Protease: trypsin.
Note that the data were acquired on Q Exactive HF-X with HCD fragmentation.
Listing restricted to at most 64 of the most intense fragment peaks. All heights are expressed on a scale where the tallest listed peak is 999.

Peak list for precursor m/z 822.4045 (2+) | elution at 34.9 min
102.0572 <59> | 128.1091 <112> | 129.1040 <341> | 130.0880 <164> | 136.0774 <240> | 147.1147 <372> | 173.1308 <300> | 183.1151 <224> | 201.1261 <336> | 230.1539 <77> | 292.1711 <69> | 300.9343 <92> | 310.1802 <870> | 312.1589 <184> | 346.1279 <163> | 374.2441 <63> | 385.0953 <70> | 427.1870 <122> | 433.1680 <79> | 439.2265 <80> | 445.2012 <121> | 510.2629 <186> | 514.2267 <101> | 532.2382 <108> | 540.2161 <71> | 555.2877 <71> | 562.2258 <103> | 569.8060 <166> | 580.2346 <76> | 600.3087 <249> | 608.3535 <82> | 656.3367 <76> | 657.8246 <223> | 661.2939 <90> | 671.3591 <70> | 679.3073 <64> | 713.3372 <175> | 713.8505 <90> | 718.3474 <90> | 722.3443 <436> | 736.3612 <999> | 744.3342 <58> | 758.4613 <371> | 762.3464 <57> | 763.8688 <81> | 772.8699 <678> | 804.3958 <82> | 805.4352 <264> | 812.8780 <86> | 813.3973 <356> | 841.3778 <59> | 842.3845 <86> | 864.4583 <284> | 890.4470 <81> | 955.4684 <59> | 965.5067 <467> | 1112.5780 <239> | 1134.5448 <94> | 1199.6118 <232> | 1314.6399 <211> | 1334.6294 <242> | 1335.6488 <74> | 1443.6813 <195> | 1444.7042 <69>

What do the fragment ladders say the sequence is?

The precursor ion (m/z 822.4045, charge 2+) has a neutral mass of 1642.794 Da.

Here is the y series, read from the C-terminus and starting from water plus a proton (19.018):
y1 147.1147: +128.0969 = K
y2 310.1802: +163.0655 = Y
y3 439.2265: +129.0463 = E
y4 510.2629: +71.0364 = A
y6 736.3612: +226.0983 = perhaps E + P (order unknown)
y7 864.4583: +128.0971 = K
y8 965.5067: +101.0484 = T
y9 1112.5780: +147.0713 = F
y10 1199.6118: +87.0338 = S
y11 1314.6399: +115.0281 = D
y12 1443.6813: +129.0414 = E
Remainder from the last y ion to MH+: 200.12 = perhaps L/I + S, or T + V (order unknown)

The b ladder begins at 1.007 (a proton) and is read from the N-terminus:
b2 201.1261: +200.1188 = perhaps L/I + S, or T + V (order unknown)
b4 445.2012: +244.0751 = perhaps D + E, or M(+15.99) + P (order unknown)
b6 679.3073: +234.1061 = perhaps A + Y, or F + S, or H + P (order unknown)
b 1134.5448: +455.2375 = residues left unassigned
b 1334.6294: +200.0846 = perhaps A + E (order unknown)
The last b ion falls 291.16 short of MH+ minus water, which corresponds to perhaps K + Y (order unknown)

From these steps alone: (200.1188 Da)EDSFTK(226.0983 Da)AEYK.

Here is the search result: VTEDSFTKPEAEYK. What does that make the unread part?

The gap of 200.1188 is VT, calculated 200.116.
The gap of 226.0983 is PE, calculated 226.095.
The whole peptide comes to 1642.773 Da, against 1642.794 measured.

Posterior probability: 99%
Ions assigned:
  102.0572 E immonium
  129.1040 y1-H2O
  130.0880 y1-NH3
  136.0774 Y immonium
  147.1147 y1
  173.1308 a2
  183.1151 b2-H2O
  201.1261 b2
  230.1539 internal TK
  292.1711 y2-H2O
  310.1802 y2
  312.1589 b3-H2O
  346.1279 internal TED
  427.1870 b4-H2O
  439.2265 y3
  445.2012 b4
  510.2629 y4
  514.2267 b5-H2O
  600.3087 y10++
  657.8246 y11++
  661.2939 b6-H2O
  679.3073 b6
  713.3372 y12-H2O++
  718.3474 y6-H2O
  722.3443 y12++
  736.3612 y6
  762.3464 b7-H2O
  763.8688 y13-H2O++
  772.8699 y13++
  813.3973 precursor-H2O++
  864.4583 y7
  965.5067 y8
  1112.5780 y9
  1134.5448 b10
  1199.6118 y10
  1314.6399 y11
  1334.6294 b12
  1443.6813 y12